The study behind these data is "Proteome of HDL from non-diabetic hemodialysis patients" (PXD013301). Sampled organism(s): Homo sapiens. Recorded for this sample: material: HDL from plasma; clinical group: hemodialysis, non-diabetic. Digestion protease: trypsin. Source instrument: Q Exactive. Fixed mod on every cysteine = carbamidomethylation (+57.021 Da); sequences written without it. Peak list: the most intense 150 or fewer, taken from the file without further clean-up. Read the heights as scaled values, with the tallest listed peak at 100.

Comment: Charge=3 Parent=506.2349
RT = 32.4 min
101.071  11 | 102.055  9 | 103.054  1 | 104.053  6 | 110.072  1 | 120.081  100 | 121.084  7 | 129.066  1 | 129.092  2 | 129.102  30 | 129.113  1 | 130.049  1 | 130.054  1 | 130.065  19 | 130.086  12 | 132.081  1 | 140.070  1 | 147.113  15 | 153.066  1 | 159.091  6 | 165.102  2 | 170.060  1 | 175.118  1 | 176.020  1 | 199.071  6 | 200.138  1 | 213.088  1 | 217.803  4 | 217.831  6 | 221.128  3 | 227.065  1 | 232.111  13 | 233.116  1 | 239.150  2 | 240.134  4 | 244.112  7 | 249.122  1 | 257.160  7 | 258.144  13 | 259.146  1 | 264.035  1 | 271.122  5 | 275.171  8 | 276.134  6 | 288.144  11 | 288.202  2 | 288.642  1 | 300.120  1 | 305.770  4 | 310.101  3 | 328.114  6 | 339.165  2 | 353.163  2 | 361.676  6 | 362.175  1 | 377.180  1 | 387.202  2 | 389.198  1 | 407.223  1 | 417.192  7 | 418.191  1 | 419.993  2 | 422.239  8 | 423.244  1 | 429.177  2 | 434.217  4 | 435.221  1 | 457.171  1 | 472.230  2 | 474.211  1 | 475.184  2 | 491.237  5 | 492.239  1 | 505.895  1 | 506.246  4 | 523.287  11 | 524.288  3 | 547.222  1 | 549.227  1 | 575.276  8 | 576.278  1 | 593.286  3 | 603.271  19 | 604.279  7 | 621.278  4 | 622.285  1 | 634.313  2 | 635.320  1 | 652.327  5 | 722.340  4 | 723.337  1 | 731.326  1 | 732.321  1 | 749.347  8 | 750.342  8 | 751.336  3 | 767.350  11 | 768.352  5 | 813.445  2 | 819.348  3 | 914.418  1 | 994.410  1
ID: MREWFS[Formyl]ETFQK
Estimated confidence: 90%
Mods: formylation on S6
Precursor error: +0.8 ppm
Explained intensity: 68%
Bond coverage: 9 of 10
Neutral mass: 1515.683 Da
Fragment annotation:
ion	m/z
Q immonium	101.071
E immonium	102.055
M immonium	104.053
F immonium	120.081
F immonium iso1	121.084
y_1-H2O	129.102
R immonium	129.113
y_1-NH3	130.086
y_1	147.113
W immonium	159.091
internal TF-CO	221.128
internal TF	249.122
y_2-H2O	257.160
y_2-NH3	258.144
y_2-NH3 iso1	259.146
b_2-NH3	271.122
y_2	275.171
internal FQ	276.134
b_2	288.144
internal TFQ	377.180
a_3	389.198
b_3	417.192
y_3	422.239
y_3 iso1	423.244
internal REW	472.230
y_4	523.287
y_4 iso1	524.288
a_4	575.276
a_4 iso1	576.278
b_4	603.271
b_4 iso1	604.279
y_5-H2O	634.313
y_5-H2O iso1	635.320
y_5	652.327
b_5-H2O	732.321
y_6-H2O	749.347
y_6	767.350
y_6 iso1	768.352
y_7	914.418
b_7	994.410